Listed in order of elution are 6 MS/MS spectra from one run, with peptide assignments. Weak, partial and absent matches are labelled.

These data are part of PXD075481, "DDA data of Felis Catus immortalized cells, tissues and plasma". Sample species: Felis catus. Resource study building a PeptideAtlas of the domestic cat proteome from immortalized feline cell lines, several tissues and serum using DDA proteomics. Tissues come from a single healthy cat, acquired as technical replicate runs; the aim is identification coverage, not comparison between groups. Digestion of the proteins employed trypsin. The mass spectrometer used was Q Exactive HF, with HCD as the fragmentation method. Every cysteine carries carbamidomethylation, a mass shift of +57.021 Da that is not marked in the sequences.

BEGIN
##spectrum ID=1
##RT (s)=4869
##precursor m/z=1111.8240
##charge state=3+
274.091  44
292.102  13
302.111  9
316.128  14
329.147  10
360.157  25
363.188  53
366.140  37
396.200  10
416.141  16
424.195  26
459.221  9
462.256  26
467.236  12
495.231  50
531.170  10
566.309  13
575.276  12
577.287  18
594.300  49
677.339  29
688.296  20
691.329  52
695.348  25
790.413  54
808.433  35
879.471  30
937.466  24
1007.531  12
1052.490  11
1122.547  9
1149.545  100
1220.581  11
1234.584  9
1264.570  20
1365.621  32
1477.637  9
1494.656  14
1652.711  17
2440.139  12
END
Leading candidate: ASAGHAVTIAQDDGGADDWETDPDFVNDVSEK isolated at M+1 (high)
Interpreted peaks: 363.188 y3+; 462.256 y4+; 577.287 y5+; 691.329 y6+; 937.466 y8+; 1052.490 y9+; 1149.545 y10+; 575.276 y10++; 1264.570 y11+; 1365.621 y12+; 1494.656 y13+; 424.195 b5+; 495.231 b6+; 594.300 b7+; 695.348 b8+; 808.433 b9+; 879.471 b10+; 1007.531 b11+; 1122.547 b12+; 1652.711 b18+; 1477.637 y13-NH3+; 677.339 b8-H2O+; 396.200 a5+; 467.236 a6+; 566.309 a7+; 316.128 internal WE; 329.147 internal VND; 360.157 internal PDF; 416.141 internal QDDG; 459.221 internal PDFV; 688.296 internal PDFVND

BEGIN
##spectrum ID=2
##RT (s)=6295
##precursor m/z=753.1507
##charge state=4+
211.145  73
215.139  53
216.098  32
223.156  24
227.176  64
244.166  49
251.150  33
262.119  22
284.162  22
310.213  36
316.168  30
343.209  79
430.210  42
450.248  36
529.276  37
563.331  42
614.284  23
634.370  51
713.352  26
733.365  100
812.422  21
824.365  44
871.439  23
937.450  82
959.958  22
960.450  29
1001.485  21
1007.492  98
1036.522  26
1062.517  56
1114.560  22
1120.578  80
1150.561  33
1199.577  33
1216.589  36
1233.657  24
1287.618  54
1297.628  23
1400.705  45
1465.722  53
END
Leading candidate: ILVGNSPVPIVFENTDLHSYVVMNHGR isolated at M+2 (medium) / ILVGN[Deamidated]SPVPIVFENTDLHSYVVMNHGR isolated at M+1 (very low)
Interpreted peaks (first sequence): 614.284 y5+; 713.352 y6+; 812.422 y7+; 1062.517 y9+; 1199.577 y10+; 1114.560 y19++; 227.176 b2+

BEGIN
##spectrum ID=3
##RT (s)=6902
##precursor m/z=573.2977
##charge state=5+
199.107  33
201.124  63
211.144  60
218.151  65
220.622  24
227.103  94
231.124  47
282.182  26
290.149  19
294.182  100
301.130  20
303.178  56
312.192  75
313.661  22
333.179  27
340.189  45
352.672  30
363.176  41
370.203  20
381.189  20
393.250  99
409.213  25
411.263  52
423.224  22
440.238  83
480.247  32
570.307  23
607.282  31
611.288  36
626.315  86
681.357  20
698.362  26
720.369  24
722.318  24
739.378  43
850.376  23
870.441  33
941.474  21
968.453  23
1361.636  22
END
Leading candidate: DKHPELPLAVYHVSGEFAMLWHGAR isolated at M+2 (fairly high)
Interpreted peaks: 303.178 y3+; 440.238 y4+; 220.622 y4++; 626.315 y5+; 313.661 y5++; 370.203 y6++; 870.441 y7+; 941.474 y8+; 1361.636 y12+; 381.189 b3+; 607.282 b5+; 720.369 b6+; 409.213 b7++; 227.103 b2-NH3+; 363.176 b3-H2O+; 282.182 internal PLA; 340.189 internal PEL

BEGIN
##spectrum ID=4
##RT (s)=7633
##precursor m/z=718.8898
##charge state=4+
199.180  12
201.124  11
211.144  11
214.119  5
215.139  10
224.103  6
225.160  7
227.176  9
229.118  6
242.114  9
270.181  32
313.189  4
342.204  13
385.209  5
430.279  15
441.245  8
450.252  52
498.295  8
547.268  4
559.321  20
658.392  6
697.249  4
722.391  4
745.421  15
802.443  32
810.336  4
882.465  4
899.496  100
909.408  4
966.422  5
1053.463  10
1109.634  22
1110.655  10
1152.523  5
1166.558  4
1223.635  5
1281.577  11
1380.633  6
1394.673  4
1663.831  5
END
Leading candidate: GVLLDISGVLHDSGEGGGVPIPGSVEALAR isolated at M+1 (fairly high)
Interpreted peaks: 430.279 y4+; 559.321 y5+; 658.392 y6+; 745.421 y7+; 802.443 y8+; 899.496 y9+; 450.252 y9++; 1109.634 y11+; 270.181 b3+; 498.295 b5+; 1663.831 b18+; 882.465 y9-NH3+; 441.245 y9-H2O++; 199.180 internal LL-CO; 201.124 internal IS; 211.144 internal PI; 214.119 internal GGV; 224.103 internal PGS-H2O; 227.176 internal LL; 229.118 internal LD; 242.114 internal PGS; 342.204 internal LLD; 385.209 internal EALA

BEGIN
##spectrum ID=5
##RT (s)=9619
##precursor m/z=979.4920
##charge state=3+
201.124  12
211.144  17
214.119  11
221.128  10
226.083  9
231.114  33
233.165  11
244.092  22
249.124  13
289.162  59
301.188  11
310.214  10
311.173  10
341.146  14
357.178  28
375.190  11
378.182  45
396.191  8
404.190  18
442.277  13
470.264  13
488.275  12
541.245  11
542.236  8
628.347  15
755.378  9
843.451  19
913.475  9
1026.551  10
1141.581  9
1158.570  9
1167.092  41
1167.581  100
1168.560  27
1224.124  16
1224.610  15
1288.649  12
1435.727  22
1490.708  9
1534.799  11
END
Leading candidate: FTFIPDQAFDQLFQLQEITLHN[Deamidated]NR (fairly high)
Interpreted peaks: 289.162 y2+; 404.190 y3+; 541.245 y4+; 755.378 y6+; 249.124 b2+; 396.191 b3+; 231.114 b2-H2O+; 378.182 b3-H2O+; 221.128 a2+; 341.146 internal PDQ; 357.178 internal DQL

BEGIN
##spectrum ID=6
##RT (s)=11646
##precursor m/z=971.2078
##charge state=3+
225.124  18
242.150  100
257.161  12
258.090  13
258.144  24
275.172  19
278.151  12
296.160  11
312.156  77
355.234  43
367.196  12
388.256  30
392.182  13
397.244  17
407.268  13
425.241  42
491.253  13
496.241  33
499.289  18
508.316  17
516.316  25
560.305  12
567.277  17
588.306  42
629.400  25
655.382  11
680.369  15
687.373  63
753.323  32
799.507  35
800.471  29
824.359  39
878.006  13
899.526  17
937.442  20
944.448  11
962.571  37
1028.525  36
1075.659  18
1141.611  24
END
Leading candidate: KVSLAAVETKEQISAQELLEGGLQIQK isolated at M+1 (low) / KVSLAAVETKEQISAQ[Deamidated]ELLEGGLQIQK (very low) / KVSLAAVETKEQ[Deamidated]ISAQELLEGGLQIQK (very low)
Interpreted peaks (first sequence): 275.172 y2+; 388.256 y3+; 516.316 y4+; 629.400 y5+; 899.526 b9+; 1141.611 b22++; 257.161 y2-H2O+; 258.144 y2-NH3+; 499.289 y4-NH3+